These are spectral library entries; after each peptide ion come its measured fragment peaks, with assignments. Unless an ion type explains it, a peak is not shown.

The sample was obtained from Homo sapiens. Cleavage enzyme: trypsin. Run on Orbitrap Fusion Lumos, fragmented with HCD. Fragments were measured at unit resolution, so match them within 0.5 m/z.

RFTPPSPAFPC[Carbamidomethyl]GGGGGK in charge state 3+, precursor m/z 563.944
345.33	35	y8++
357.16	23	y5-H2O
375.14	19	y5
405.28	22	b3
432.29	37	y6
592.18	37	y7
668.34	38	b6-H2O
686.39	55	b6
687.34	19	b6 isotope
689.29	100	y8
690.26	34	y8 isotope
854.39	50	b8
855.43	25	b8 isotope
Confidence in the match: 0.99